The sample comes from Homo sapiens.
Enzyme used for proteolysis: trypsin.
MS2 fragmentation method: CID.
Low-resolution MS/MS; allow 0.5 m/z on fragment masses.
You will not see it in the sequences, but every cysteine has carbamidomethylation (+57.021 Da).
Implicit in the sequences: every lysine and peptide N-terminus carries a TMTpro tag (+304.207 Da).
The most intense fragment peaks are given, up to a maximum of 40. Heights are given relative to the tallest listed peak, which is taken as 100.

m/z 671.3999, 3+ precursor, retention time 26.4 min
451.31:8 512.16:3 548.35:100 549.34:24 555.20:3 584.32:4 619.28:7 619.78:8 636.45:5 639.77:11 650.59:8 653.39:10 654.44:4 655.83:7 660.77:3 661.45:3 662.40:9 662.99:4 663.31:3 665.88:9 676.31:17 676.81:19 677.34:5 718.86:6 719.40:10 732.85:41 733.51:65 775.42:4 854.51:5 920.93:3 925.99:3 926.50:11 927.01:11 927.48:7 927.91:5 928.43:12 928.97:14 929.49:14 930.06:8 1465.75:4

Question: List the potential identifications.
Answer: RPAPQPASGANIPK [99%]

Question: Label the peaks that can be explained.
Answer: y2 = 548.35 | b12^2 = 732.85 | y2 M+1 = 549.34 | b11^2 = 676.81 | y1 = 451.31 | b10^2 = 619.78 | y12-H2O^2 = 718.86 | b5 = 854.51 | y4 = 775.42 | b8^2 = 555.20 | y3 = 661.45

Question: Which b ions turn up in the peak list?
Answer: b5, b8, b10, b11 and b12.

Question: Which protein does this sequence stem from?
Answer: Triacylglycerol hydrolase DDHD2 (DDHD2, O94830), residues 452 to 465.

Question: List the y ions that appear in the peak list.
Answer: y1, y2, y3 and y4.